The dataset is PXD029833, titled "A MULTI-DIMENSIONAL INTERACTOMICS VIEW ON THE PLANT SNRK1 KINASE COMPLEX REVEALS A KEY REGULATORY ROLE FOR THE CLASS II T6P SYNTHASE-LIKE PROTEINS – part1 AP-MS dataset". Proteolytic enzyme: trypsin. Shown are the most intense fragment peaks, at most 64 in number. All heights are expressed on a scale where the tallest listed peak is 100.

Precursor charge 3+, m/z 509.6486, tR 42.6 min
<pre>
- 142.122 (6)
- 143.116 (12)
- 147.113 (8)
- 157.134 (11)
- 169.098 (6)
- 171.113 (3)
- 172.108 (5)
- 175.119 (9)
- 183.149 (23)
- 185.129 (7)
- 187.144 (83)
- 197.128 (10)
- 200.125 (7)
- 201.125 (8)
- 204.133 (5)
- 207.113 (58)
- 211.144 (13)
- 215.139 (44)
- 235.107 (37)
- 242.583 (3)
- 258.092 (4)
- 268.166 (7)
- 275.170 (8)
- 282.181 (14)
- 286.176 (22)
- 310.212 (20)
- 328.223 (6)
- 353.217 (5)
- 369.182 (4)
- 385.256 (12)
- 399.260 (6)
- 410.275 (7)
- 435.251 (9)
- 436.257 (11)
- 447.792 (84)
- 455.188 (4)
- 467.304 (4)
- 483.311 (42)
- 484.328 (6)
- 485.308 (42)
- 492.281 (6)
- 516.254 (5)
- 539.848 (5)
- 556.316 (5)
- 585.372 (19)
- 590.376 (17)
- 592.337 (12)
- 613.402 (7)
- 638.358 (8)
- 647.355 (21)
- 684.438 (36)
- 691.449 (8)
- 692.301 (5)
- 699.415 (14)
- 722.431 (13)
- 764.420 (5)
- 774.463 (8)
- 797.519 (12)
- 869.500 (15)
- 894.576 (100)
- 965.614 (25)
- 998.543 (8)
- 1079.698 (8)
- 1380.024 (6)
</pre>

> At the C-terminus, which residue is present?
Lysine (K).

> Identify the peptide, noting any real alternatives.
YAITLAPIAKPLAGK
Assignment confidence: 99%

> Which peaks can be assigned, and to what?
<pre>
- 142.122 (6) unassigned
- 143.116 (12) unassigned
- 147.113 (8) y1
- 157.134 (11) AI-CO internal
- 169.098 (6) AP internal
- 171.113 (3) unassigned
- 172.108 (5) unassigned
- 175.119 (9) unassigned
- 183.149 (23) PI-CO internal
- 185.129 (7) AI internal
- 187.144 (83) IT-CO internal
- 197.128 (10) IT-H2O internal
- 200.125 (7) unassigned
- 201.125 (8) unassigned
- 204.133 (5) y2
- 207.113 (58) a2
- 211.144 (13) PI internal
- 215.139 (44) IT internal
- 235.107 (37) b2
- 242.583 (3) unassigned
- 258.092 (4) unassigned
- 268.166 (7) AIT-H2O internal
- 275.170 (8) y3
- 282.181 (14) LAP internal
- 286.176 (22) AIT internal
- 310.212 (20) ITL-H2O internal
- 328.223 (6) ITL internal
- 353.217 (5) APIA internal
- 369.182 (4) unassigned
- 385.256 (12) unassigned
- 399.260 (6) AITL internal
- 410.275 (7) PIAK internal
- 435.251 (9) unassigned
- 436.257 (11) unassigned
- 447.792 (84) y9 2+
- 455.188 (4) unassigned
- 467.304 (4) unassigned
- 483.311 (42) y10 2+
- 484.328 (6) unassigned
- 485.308 (42) y5
- 492.281 (6) unassigned
- 516.254 (5) unassigned
- 539.848 (5) y11 2+
- 556.316 (5) unassigned
- 585.372 (19) unassigned
- 590.376 (17) y12 2+
- 592.337 (12) unassigned
- 613.402 (7) y6
- 638.358 (8) unassigned
- 647.355 (21) unassigned
- 684.438 (36) y7
- 691.449 (8) unassigned
- 692.301 (5) unassigned
- 699.415 (14) unassigned
- 722.431 (13) unassigned
- 764.420 (5) unassigned
- 774.463 (8) unassigned
- 797.519 (12) y8
- 869.500 (15) unassigned
- 894.576 (100) y9
- 965.614 (25) y10
- 998.543 (8) unassigned
- 1079.698 (8) unassigned
- 1380.024 (6) unassigned
</pre>

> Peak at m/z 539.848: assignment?
At m/z 539.848 the ion is y11 2+, which denotes the last 11 residues (LAPIAKPLAGK), charge 2+.